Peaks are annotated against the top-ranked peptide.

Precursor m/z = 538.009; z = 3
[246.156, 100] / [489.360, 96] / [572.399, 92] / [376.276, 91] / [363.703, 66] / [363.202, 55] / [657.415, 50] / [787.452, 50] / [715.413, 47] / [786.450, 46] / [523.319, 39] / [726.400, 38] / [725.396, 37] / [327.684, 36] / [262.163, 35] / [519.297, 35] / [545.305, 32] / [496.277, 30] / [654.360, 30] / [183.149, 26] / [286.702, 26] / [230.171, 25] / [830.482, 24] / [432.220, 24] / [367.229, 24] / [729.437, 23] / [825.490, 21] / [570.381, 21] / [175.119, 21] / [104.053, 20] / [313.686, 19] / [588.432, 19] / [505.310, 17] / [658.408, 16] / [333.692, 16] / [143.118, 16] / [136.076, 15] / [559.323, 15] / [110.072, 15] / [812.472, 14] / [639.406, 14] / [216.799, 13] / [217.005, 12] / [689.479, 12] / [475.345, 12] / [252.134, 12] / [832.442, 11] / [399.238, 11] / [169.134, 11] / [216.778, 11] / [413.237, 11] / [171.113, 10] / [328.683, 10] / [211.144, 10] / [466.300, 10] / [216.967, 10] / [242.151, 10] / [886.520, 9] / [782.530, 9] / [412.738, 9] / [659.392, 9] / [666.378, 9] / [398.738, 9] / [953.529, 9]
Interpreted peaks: [(230.171, "cleaved tag"), (286.702, "y(3) 2+"), (376.276, "y(1)"), (475.345, "y(2)"), (519.297, "b(3)"), (572.399, "y(3)"), (729.437, "b(5)"), (782.530, "y(5)"), (812.472, "b(6)-H2O"), (830.482, "b(6)")]
Best candidate: [TMT6plex]-TSTPLTPLPVK[TMT6plex] (0.99)
Modifications: a TMT 6/10/11-plex tag on the N-terminus and a TMT 6/10/11-plex tag on K11
Formula: C69[13C]8H132N14[15N]2O20
Calculated mass: 1611.0013 Da
Matched intensity: 21%
Bond coverage: 6 of 10
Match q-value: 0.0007
Residues whose order the peaks leave open: T1-T3, P4-L5, P7-L8
Further peaks fit a co-eluting peptide: [TMT6plex]-HVGMAVAGLLADAR, 3+, precursor 537.31. Ions: y(1) 175.119, y(2) 246.156, y(4) 432.220, b(2) 466.300, b(3) 523.319, y(5) 545.305, b(4) 654.360, y(7) 715.413, b(5) 725.396, y(8) 786.450

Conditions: Material from Rattus norvegicus was analysed. Digest: trypsin. Instrument: Q Exactive HF (fragmentation by HCD).